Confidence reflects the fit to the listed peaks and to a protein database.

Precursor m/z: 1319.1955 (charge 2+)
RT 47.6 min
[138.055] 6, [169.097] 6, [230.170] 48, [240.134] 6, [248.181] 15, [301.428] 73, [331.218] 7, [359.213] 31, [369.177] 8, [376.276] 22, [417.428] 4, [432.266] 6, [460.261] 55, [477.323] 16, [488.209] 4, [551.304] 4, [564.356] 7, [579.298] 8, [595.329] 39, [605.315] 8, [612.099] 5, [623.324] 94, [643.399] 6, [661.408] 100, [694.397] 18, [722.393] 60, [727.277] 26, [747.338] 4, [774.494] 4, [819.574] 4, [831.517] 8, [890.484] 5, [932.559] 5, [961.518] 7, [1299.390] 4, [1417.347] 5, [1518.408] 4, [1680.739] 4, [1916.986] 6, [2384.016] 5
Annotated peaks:
376.276 y1
477.323 y2
564.356 y3
661.408 y4
774.494 y5
831.517 y6
932.559 y7
359.213 b1
460.261 b2
623.324 b3
722.393 b4
890.484 b6
961.518 b7
643.399 y4-H2O
605.315 b3-H2O
331.218 a1
432.266 a2
595.329 a3
694.397 a4
169.097 internal PA
240.134 internal PAA
369.177 internal PAAE
230.170 whole tag
Best match: (tmt)-ETYVPAAEASSNQQTGLPSTK(tmt) (confidence 99%)
Molecular formula: C108[13C]8H187N27[15N]2O40 | Theoretical neutral mass: 2636.3699 Da | Error: +2.5 ppm | Bonds covered: 13 of 20 | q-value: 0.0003 | Protein match: RNA-binding protein 5 (Rbm5, Q91YE7) | Residues: 503-523 | Taxon: Mus musculus | Precursor neutral mass: 2636.376 Da

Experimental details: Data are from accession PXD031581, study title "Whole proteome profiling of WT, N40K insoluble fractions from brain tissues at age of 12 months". organism=Mus musculus. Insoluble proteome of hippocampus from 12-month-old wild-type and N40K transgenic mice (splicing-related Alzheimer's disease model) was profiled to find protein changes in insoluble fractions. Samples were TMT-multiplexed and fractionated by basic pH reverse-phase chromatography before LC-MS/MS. Proteolytic enzyme: trypsin. How were the spectra acquired? On Q Exactive HF, using HCD.